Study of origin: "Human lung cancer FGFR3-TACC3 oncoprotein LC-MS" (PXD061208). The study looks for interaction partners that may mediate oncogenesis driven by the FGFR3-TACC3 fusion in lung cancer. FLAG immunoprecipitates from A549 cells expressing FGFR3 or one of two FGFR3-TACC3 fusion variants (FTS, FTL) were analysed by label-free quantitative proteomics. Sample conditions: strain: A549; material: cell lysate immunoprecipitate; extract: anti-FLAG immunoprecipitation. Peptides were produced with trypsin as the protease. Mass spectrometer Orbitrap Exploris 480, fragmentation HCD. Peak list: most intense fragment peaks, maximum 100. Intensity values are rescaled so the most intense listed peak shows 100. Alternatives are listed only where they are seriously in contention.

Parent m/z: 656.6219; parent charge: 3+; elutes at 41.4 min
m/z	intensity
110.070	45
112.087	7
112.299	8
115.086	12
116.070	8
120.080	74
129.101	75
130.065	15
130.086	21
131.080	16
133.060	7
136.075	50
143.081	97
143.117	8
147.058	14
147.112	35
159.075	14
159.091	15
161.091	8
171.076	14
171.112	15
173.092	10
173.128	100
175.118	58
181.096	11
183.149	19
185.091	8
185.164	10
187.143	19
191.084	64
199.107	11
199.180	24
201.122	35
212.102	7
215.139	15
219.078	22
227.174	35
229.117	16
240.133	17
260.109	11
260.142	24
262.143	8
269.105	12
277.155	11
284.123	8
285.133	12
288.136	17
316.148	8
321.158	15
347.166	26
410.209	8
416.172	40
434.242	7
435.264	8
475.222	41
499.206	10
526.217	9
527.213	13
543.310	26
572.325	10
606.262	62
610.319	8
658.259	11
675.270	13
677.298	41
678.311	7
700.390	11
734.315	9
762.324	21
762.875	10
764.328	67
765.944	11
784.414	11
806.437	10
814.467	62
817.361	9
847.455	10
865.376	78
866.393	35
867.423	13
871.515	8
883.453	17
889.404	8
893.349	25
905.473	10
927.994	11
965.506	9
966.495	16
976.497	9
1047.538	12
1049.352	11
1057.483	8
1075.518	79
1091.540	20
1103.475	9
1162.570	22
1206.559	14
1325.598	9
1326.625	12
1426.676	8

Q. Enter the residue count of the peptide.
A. 17 residues long.

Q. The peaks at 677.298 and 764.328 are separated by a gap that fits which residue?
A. Spacing 87.030 -> serine (S), residue mass 87.032.

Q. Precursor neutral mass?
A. Mass (neutral) 1966.844 Da, computed as (m/z − 1.00728) × 3.

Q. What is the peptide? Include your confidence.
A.
1. SMQMFHMPITSAMQGDR [99%]

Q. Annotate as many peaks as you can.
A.
mz,ion
175.118,y1 +R
347.166,y3 +GD
475.222,y4 +Q
606.262,y5 +M
677.298,y6 +A
764.328,y7 +S
865.376,y8 +T
1075.518,y10 +PI
1206.559,y11 +M
219.078,b2 +SM
893.349,b7
1103.475,b9 +PI
1325.598,y12-H2O
866.393,y15-H2O^2+
191.084,a2
416.172,int. MFH
110.070,immonium H
112.087,immonium R-NH3
120.080,immonium F

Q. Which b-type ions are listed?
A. b2, b7 and b9.

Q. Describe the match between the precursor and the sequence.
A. Compared with the calculated m/z (656.6247), the error amounts to -4.2 ppm.